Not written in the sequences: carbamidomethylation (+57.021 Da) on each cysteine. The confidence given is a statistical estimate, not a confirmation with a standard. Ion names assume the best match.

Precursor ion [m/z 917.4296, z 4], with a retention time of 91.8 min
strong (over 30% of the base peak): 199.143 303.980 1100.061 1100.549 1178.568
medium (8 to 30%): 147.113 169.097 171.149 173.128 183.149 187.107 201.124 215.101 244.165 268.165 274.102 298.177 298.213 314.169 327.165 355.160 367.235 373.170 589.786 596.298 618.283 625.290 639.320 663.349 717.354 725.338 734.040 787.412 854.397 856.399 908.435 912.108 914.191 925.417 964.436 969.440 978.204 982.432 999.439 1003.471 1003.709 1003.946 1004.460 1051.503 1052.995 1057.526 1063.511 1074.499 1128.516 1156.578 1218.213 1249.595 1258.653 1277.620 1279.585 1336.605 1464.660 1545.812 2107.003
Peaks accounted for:
1178.568 y_10
589.786 y_10++
1277.620 y_11
639.320 y_11++
355.160 b_3
596.298 b_6
725.338 b_7
854.397 b_8
925.417 b_9
982.432 b_10
1279.585 b_13
1464.660 b_15
1063.511 y_9-H2O
964.436 b_10-H2O
327.165 a_3
268.165 internal PAV
298.177 internal PLS
367.235 internal PAVV
Suggested sequence: QEPAAVEEAGPAEANEDDADIPAVVPLSEYDAVER
Match probability: 90%
Modifications: none | Elemental formula: C156H240N40O62 | Calculated monoisotopic mass: 3665.6857 Da | Error: +1.0 ppm | Intensity explained: 32% | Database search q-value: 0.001 | Protein match: A-kinase anchoring protein 12 (AKAP12, A0A3Q1MSB2) | Protein positions: 798-832 | Protein's organism: Bos taurus | Measured neutral mass: 3665.689 Da | Residues the ladder does not order: Q1-P3, A4-V6, P11-E13, A14-N15, E16-V24, P26-R35

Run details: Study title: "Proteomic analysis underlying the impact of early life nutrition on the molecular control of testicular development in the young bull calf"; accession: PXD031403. The sample was obtained from Bos taurus. Recorded for this sample: material: testes parenchyma. The proteins were cleaved with trypsin. Mass spectrometer Q Exactive, fragmentation HCD.